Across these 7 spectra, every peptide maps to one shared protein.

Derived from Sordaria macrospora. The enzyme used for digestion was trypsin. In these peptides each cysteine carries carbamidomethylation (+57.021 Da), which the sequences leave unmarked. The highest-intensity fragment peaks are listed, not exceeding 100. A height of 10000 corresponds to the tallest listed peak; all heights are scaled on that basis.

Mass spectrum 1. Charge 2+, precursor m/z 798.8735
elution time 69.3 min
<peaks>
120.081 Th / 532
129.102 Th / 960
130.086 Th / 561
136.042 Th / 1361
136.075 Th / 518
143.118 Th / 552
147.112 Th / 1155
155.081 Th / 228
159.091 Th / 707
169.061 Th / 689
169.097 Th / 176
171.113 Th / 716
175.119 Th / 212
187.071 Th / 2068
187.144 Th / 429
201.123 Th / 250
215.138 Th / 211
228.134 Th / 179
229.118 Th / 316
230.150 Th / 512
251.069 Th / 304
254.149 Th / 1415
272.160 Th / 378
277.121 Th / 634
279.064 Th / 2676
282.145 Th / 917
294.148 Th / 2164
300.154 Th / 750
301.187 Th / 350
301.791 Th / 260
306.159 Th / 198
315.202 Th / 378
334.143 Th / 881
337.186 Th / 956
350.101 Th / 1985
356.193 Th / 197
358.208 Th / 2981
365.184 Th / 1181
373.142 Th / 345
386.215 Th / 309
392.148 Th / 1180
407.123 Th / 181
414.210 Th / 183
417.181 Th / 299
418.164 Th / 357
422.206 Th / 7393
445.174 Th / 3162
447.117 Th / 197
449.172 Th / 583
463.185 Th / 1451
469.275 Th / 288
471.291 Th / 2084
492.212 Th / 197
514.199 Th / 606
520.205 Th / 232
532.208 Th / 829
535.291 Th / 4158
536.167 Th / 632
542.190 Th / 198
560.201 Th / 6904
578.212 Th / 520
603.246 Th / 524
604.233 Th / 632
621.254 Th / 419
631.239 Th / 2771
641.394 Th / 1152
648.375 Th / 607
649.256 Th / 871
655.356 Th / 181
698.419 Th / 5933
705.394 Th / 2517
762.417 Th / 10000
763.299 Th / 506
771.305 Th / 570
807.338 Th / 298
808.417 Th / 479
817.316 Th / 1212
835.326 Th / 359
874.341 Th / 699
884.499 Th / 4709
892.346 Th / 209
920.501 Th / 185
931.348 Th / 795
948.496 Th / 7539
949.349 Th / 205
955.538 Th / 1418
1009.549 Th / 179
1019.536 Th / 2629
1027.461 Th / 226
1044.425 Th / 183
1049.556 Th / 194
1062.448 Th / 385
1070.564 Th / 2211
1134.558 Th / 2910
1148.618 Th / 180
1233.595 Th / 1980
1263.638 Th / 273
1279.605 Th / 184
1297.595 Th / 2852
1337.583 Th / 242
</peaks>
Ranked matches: {"EGIM[Dioxidation]DAWGGIIGAM[Oxidation]K": "90%"}
Annotation: 147.112 -> y1, 294.148 -> y2, 365.184 -> y3, 422.206 -> y4, 535.291 -> y5, 648.375 -> y6, 705.394 -> y7, 762.417 -> y8, 948.496 -> y9, 1019.536 -> y10, 1134.558 -> y11, 1297.595 -> y12, 187.071 -> b2, 300.154 -> b3, 463.185 -> b4, 578.212 -> b5, 835.326 -> b7, 892.346 -> b8, 1062.448 -> b10, 129.102 -> y1-18, 130.086 -> y1-17, 230.150 -> y2-64, 277.121 -> y2-17, 301.187 -> y3-64, 358.208 -> y4-64, 471.291 -> y5-64, 641.394 -> y7-64, 698.419 -> y8-64, 884.499 -> y9-64, 955.538 -> y10-64, 1070.564 -> y11-64, 1233.595 -> y12-64, 169.061 -> b2-18, 282.145 -> b3-18, 445.174 -> b4-18, 560.201 -> b5-18, 631.239 -> b6-18, 817.316 -> b7-18, 874.341 -> b8-18, 272.160 -> a3, 807.338 -> a7, 143.118 -> internal GI-28, 171.113 -> internal GI, 228.134 -> internal GGI, 251.069 -> internal M[Dioxidation]D-28, 279.064 -> internal M[Dioxidation]D, 334.143 -> internal GIM[Dioxidation], 350.101 -> internal M[Dioxidation]DA, 392.148 -> internal IM[Dioxidation]D, 414.210 -> internal WGGI, 449.172 -> internal GIM[Dioxidation]D, 159.091 -> imm W

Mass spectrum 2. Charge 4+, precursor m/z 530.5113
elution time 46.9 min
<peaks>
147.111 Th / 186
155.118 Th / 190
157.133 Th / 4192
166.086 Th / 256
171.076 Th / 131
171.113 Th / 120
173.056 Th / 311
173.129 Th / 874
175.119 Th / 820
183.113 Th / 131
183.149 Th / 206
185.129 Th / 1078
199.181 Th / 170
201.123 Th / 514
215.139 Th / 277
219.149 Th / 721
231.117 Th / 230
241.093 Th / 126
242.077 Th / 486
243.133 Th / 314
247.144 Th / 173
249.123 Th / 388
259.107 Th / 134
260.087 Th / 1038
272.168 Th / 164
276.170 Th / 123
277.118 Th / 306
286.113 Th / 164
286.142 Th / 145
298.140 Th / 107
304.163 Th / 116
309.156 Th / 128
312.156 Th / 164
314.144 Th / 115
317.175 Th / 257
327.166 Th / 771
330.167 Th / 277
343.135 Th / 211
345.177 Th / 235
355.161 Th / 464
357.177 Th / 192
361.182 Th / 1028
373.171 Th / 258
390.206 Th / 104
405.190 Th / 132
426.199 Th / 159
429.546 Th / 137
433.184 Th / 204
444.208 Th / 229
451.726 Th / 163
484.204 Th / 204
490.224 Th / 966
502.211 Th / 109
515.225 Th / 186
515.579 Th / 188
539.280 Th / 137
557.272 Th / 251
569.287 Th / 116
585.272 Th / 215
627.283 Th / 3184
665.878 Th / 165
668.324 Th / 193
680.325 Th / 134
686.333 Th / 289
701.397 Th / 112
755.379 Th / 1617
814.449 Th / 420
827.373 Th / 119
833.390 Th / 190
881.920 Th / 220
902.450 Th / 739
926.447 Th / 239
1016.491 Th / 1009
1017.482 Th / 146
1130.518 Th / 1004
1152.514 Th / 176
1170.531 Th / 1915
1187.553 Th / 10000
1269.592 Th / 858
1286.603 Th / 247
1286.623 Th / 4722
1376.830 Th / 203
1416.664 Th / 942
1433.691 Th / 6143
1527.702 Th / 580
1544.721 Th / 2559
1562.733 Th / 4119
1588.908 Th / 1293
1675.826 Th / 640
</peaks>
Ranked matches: {"ALGDSLEFVGNNFKHEGER": "99%"}
Annotation: 175.119 -> y1, 304.163 -> y2, 361.182 -> y3, 490.224 -> y4, 627.283 -> y5, 314.144 -> y5^2, 755.379 -> y6, 902.450 -> y7, 451.726 -> y7^2, 1016.491 -> y8, 1130.518 -> y9, 1187.553 -> y10, 1286.623 -> y11, 429.546 -> y11^3, 1433.691 -> y12, 1562.733 -> y13, 1675.826 -> y14, 881.920 -> y15^2, 185.129 -> b2, 357.177 -> b4, 444.208 -> b5, 686.333 -> b7, 1170.531 -> y10-17, 585.272 -> y10-18^2, 1269.592 -> y11-17, 1416.664 -> y12-17, 1544.721 -> y13-18, 426.199 -> b5-18, 539.280 -> b6-18, 668.324 -> b7-18, 157.133 -> a2, 171.113 -> internal LG, 173.056 -> internal GD, 173.129 -> internal SL-28, 183.113 -> internal SL-18, 201.123 -> internal SL, 215.139 -> internal LE-28, 219.149 -> internal FV-28, 242.077 -> internal GDS-18, 243.133 -> internal LE, 247.144 -> internal FV, 249.123 -> internal EF-28, 259.107 -> internal EF-18, 260.087 -> internal GDS, 276.170 -> internal FK, 277.118 -> internal EF, 286.113 -> internal GNN, 286.142 -> internal LGD, 312.156 -> internal SLE-18, 330.167 -> internal SLE, 373.171 -> internal LGDS, 433.184 -> internal GNNF

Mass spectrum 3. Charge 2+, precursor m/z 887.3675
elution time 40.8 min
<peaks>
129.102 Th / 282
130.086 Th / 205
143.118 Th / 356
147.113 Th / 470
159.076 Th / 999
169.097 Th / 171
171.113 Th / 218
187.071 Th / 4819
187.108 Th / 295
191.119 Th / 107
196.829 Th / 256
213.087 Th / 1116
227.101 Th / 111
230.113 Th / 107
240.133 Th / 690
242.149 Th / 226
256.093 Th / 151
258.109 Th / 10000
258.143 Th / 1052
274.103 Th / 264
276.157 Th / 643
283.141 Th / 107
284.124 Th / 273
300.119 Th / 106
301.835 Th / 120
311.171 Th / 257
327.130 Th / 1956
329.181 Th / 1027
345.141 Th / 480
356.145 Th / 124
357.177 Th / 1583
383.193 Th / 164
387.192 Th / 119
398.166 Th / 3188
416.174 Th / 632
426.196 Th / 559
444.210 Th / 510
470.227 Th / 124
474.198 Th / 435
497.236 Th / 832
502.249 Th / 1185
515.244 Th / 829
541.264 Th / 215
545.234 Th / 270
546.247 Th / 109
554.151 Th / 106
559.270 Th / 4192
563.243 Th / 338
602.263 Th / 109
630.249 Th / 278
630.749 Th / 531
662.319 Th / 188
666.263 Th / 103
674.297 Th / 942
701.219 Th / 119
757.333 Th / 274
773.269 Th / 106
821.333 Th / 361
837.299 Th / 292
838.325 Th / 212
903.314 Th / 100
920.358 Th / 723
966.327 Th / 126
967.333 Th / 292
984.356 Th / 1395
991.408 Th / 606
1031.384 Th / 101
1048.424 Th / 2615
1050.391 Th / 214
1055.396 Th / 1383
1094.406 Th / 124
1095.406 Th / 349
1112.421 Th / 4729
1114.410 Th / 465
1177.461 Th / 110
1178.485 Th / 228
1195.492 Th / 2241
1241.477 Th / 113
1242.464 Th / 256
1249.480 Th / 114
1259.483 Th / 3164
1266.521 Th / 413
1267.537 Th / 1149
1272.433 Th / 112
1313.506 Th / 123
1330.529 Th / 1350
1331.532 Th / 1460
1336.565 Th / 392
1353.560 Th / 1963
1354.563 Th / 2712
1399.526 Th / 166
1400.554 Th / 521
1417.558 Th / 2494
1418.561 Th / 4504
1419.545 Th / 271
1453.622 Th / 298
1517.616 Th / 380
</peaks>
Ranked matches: {"DAAVSAFGAM[Dioxidation]M[Oxidation]DGPEEK": "90%"}
Annotation: 147.113 -> y1, 276.157 -> y2, 502.249 -> y4, 559.270 -> y5, 674.297 -> y6, 821.333 -> y7, 984.356 -> y8, 1055.396 -> y9, 1112.421 -> y10, 1259.483 -> y11, 630.249 -> y11^2, 1330.529 -> y12, 1417.558 -> y13, 187.071 -> b2, 258.109 -> b3, 357.177 -> b4, 444.210 -> b5, 515.244 -> b6, 662.319 -> b7, 129.102 -> y1-18, 130.086 -> y1-17, 258.143 -> y2-18, 387.192 -> y3-18, 541.264 -> y5-18, 757.333 -> y7-64, 967.333 -> y8-17, 991.408 -> y9-64, 1048.424 -> y10-64, 1094.406 -> y10-18, 1095.406 -> y10-17, 1195.492 -> y11-64, 1241.477 -> y11-18, 1242.464 -> y11-17, 1266.521 -> y12-64, 1313.506 -> y12-17, 1353.560 -> y13-64, 426.196 -> b5-18, 497.236 -> b6-18, 159.076 -> a2, 230.113 -> a3, 329.181 -> a4, 143.118 -> internal AV-28, 169.097 -> internal VS-18, 171.113 -> internal AV, 187.108 -> internal VS, 227.101 -> internal PE, 242.149 -> internal AAV, 284.124 -> internal GPE, 356.145 -> internal PEE, 1331.532 -> y12 13C, 1354.563 -> y13-64 13C

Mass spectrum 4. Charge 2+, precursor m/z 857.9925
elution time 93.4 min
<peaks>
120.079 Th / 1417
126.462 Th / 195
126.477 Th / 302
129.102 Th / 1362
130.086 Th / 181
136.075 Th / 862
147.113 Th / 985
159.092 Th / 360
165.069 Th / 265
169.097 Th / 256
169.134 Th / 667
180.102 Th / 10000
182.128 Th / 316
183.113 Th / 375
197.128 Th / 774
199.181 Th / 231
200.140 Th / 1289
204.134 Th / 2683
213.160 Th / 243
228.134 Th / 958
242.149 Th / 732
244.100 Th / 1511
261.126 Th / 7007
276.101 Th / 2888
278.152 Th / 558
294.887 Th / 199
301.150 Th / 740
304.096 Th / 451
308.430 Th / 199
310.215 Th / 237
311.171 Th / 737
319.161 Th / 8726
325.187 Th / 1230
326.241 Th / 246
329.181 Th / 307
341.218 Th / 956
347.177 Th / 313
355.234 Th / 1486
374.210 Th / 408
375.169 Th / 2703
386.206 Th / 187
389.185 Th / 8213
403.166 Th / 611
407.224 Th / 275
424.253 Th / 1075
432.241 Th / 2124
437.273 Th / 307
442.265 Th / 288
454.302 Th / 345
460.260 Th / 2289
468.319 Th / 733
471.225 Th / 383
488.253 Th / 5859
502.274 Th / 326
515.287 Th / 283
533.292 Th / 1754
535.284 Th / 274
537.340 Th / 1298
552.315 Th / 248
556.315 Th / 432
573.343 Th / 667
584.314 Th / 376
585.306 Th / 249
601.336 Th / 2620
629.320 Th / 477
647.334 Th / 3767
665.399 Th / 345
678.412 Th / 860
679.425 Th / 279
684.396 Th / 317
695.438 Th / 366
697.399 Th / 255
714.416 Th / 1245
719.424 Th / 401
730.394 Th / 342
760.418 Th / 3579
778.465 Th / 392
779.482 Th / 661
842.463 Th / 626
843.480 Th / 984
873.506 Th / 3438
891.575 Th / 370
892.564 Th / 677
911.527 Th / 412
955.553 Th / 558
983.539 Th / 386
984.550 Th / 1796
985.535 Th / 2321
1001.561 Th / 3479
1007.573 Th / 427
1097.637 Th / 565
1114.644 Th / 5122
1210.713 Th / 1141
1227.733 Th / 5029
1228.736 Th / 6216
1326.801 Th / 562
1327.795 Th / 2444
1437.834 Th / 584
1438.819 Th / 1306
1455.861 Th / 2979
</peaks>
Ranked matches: {"IM[Oxidation]QVLLQLLNTIN[Deamidated]GK": "99%"}
Annotation: 147.113 -> y1, 204.134 -> y2, 319.161 -> y3, 432.241 -> y4, 533.292 -> y5, 647.334 -> y6, 760.418 -> y7, 873.506 -> y8, 1001.561 -> y9, 1114.644 -> y10, 1227.733 -> y11, 1326.801 -> y12, 261.126 -> b2, 389.185 -> b3, 488.253 -> b4, 601.336 -> b5, 714.416 -> b6, 129.102 -> y1-18, 130.086 -> y1-17, 301.150 -> y3-18, 629.320 -> y6-18, 1210.713 -> y11-17, 1437.834 -> y13-17, 719.424 -> y13-17^2, 197.128 -> b2-64, 325.187 -> b3-64, 424.253 -> b4-64, 471.225 -> b4-17, 537.340 -> b5-64, 584.314 -> b5-17, 697.399 -> b6-17, 460.260 -> a4, 573.343 -> a5, 200.140 -> internal QV-28, 213.160 -> internal VL, 228.134 -> internal QV, 242.149 -> internal LQ, 276.101 -> internal M[Oxidation]Q, 311.171 -> internal LNT-18, 326.241 -> internal VLL, 329.181 -> internal LNT, 341.218 -> internal QVL, 355.234 -> internal LLQ, 375.169 -> internal M[Oxidation]QV, 442.265 -> internal LLNT, 454.302 -> internal QVLL, 468.319 -> internal LLQL, 1228.736 -> y11 13C

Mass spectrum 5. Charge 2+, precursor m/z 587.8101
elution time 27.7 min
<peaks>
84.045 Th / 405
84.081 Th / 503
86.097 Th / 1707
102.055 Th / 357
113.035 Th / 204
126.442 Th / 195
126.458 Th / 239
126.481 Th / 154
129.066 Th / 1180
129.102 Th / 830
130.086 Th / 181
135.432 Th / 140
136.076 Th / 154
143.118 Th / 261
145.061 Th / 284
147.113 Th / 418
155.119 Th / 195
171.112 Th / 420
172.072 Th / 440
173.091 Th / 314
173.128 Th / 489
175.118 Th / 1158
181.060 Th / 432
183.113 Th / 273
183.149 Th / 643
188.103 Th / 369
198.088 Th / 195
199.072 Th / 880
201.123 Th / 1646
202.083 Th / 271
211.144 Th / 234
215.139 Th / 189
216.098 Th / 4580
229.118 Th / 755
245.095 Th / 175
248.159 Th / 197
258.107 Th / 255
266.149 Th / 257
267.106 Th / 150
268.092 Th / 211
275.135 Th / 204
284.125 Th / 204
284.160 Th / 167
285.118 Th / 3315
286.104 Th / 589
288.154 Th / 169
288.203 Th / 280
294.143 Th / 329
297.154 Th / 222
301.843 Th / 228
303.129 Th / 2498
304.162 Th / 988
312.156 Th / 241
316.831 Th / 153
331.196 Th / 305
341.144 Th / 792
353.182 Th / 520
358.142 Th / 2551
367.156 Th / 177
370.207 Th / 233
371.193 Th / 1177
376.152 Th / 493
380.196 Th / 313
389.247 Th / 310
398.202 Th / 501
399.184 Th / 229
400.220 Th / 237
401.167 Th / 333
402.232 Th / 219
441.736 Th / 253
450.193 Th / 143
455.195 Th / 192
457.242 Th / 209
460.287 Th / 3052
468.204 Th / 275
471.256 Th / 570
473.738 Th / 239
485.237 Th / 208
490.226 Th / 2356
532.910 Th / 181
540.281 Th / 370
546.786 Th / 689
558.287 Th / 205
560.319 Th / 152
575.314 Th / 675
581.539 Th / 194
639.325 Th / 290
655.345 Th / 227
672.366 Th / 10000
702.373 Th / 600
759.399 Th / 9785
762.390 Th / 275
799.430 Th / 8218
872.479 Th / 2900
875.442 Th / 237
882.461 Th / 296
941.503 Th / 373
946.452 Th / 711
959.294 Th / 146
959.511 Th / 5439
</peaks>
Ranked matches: {"TNSLSPDATLR": "99%"}
Annotation: 175.118 -> y1, 288.203 -> y2, 389.247 -> y3, 460.287 -> y4, 575.314 -> y5, 672.366 -> y6, 759.399 -> y7, 872.479 -> y8, 959.511 -> y9, 216.098 -> b2, 303.129 -> b3, 558.287 -> y5-17, 655.345 -> y6-17, 371.193 -> y7-18^2, 941.503 -> y9-18, 471.256 -> y9-18^2, 198.088 -> b2-18, 199.072 -> b2-17, 285.118 -> b3-18, 286.104 -> b3-17, 398.202 -> b4-18, 399.184 -> b4-17, 485.237 -> b5-18, 188.103 -> a2, 275.135 -> a3, 173.091 -> internal AT, 173.128 -> internal SL-28, 183.113 -> internal SL-18, 201.123 -> internal SL, 202.083 -> internal NS, 215.139 -> internal TL, 284.125 -> internal PDA, 288.154 -> internal SLS, 86.097 -> imm L/I

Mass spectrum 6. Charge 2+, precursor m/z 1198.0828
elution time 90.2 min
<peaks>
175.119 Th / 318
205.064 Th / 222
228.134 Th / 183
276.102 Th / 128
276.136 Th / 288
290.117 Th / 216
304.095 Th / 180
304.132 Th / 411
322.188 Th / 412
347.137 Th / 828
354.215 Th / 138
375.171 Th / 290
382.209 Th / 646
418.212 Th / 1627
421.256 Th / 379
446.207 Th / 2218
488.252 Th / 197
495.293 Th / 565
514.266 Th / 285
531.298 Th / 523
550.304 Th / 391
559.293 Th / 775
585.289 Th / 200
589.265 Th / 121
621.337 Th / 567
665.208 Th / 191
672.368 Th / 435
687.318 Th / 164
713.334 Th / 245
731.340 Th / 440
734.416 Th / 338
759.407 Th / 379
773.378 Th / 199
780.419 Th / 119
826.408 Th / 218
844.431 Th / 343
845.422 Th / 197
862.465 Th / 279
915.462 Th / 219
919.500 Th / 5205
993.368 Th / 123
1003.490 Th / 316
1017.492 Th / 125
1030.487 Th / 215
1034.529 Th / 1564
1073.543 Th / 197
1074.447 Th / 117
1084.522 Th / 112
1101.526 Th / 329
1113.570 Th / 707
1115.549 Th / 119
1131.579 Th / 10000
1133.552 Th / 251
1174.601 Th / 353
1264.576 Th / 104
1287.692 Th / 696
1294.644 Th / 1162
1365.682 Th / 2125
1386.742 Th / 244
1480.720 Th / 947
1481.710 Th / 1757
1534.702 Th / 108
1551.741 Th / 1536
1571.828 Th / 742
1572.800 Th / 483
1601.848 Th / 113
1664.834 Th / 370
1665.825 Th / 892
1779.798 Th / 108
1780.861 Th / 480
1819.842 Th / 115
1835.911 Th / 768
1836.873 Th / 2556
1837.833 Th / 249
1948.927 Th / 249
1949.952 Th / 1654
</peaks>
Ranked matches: {"AAM[Oxidation]GVIGDLADAYPN[Deamidated]GQLAEVFR": "99%"}
Annotation: 175.119 -> y1, 322.188 -> y2, 421.256 -> y3, 550.304 -> y4, 621.337 -> y5, 734.416 -> y6, 919.500 -> y8, 1034.529 -> y9, 1131.579 -> y10, 1294.644 -> y11, 1365.682 -> y12, 1480.720 -> y13, 1551.741 -> y14, 1664.834 -> y15, 1836.873 -> y17, 1949.952 -> y18, 290.117 -> b3, 347.137 -> b4, 446.207 -> b5, 559.293 -> b6, 731.340 -> b8, 844.431 -> b9, 915.462 -> b10, 1030.487 -> b11, 1101.526 -> b12, 1264.576 -> b13, 1017.492 -> y9-17, 1113.570 -> y10-18, 1534.702 -> y14-17, 1819.842 -> y17-17, 382.209 -> b5-64, 495.293 -> b6-64, 713.334 -> b8-18, 826.408 -> b9-18, 418.212 -> a5, 531.298 -> a6, 205.064 -> internal M[Oxidation]G, 276.102 -> internal AM[Oxidation]G, 304.132 -> internal M[Oxidation]GV, 375.171 -> internal AM[Oxidation]GV

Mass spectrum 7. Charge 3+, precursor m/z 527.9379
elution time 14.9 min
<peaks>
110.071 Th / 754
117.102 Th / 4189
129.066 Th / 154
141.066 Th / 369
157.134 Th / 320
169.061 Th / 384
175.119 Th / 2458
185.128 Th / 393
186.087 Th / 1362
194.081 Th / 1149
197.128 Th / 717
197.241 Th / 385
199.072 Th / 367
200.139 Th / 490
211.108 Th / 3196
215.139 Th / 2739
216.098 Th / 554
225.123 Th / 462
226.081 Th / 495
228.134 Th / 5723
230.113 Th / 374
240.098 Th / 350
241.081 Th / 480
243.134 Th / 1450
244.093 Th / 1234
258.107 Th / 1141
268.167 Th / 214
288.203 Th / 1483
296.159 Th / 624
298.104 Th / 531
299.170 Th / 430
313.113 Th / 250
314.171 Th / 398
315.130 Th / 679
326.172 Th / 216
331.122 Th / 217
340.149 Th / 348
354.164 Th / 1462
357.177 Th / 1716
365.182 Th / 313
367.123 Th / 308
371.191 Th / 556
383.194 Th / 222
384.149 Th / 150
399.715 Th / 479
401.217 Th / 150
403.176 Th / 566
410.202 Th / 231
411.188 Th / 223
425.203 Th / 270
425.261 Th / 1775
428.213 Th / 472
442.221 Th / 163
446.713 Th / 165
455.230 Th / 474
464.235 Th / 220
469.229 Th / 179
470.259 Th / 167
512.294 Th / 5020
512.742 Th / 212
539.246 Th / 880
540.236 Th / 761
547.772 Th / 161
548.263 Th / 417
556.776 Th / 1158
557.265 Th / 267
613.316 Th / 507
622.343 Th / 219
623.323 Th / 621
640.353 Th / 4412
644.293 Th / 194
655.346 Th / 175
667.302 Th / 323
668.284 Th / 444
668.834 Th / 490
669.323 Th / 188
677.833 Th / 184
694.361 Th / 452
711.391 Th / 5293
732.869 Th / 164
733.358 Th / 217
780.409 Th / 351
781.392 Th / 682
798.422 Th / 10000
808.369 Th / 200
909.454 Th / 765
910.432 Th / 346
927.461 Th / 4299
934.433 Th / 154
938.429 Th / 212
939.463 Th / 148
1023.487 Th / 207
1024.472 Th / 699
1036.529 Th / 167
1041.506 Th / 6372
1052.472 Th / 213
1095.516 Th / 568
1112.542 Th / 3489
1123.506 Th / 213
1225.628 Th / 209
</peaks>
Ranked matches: {"VQELANESAQSHIR": "99%"}
Annotation: 175.119 -> y1, 288.203 -> y2, 425.261 -> y3, 512.294 -> y4, 640.353 -> y5, 711.391 -> y6, 798.422 -> y7, 399.715 -> y7^2, 927.461 -> y8, 464.235 -> y8^2, 1041.506 -> y9, 1112.542 -> y10, 556.776 -> y10^2, 1225.628 -> y11, 613.316 -> y11^2, 677.833 -> y12^2, 228.134 -> b2, 357.177 -> b3, 470.259 -> b4, 655.346 -> b6, 622.343 -> y5-18, 623.323 -> y5-17, 694.361 -> y6-17, 780.409 -> y7-18, 781.392 -> y7-17, 909.454 -> y8-18, 910.432 -> y8-17, 455.230 -> y8-18^2, 1023.487 -> y9-18, 1024.472 -> y9-17, 512.742 -> y9-17^2, 1095.516 -> y10-17, 547.772 -> y10-18^2, 548.263 -> y10-17^2, 668.834 -> y12-18^2, 669.323 -> y12-17^2, 732.869 -> y13-18^2, 733.358 -> y13-17^2, 211.108 -> b2-17, 340.149 -> b3-17, 200.139 -> a2, 157.134 -> internal LA-28, 185.128 -> internal LA, 186.087 -> internal AN, 215.139 -> internal EL-28, 216.098 -> internal QS, 225.123 -> internal EL-18, 226.081 -> internal NE-18, 230.113 -> internal QE-28, 240.098 -> internal QE-18, 243.134 -> internal EL, 244.093 -> internal NE, 258.107 -> internal QE, 296.159 -> internal ELA-18, 299.170 -> internal LAN, 313.113 -> internal NES-18, 314.171 -> internal ELA, 315.130 -> internal ANE, 331.122 -> internal NES, 371.191 -> internal QEL, 428.213 -> internal ELAN, 110.071 -> imm H

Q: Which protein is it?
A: Importin-95 (SMACR_05454, A0A8S8ZI08).

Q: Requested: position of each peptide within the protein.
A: TNSLSPDATLR (12-22), VQELANESAQSHIR (45-58), ALGDSLEFVGNNFKHEGER (204-222), DAAVSAFGAMMDGPEEK (389-405), IMQVLLQLLNTINGK (603-617), EGIMDAWGGIIGAMK (760-774), AAMGVIGDLADAYPNGQLAEVFR (809-831).

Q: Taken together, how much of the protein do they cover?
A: 114 of 876 residues; coverage 13%.